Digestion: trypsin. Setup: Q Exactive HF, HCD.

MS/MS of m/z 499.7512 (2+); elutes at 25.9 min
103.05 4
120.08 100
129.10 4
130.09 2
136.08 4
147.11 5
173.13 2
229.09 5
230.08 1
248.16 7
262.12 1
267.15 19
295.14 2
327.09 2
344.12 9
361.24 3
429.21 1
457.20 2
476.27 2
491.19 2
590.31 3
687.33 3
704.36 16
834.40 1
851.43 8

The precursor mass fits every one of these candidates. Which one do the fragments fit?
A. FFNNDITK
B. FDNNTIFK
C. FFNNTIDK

Option A. b and y ion matches: 8 for A, 3 for B and 6 for C.

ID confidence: firm
Peak identities: 120.08 imm(F), 129.10 y1-H2O, 130.09 y1-NH3, 147.11 y1, 229.09 NN internal, 230.08 ND internal, 248.16 y2, 262.12 FN internal, 267.15 a2, 295.14 b2, 344.12 NND internal, 361.24 y3, 457.20 NNDI internal, 476.27 y4, 491.19 FNND internal, 590.31 y5, 687.33 y6-NH3, 704.36 y6, 834.40 y7-NH3, 851.43 y7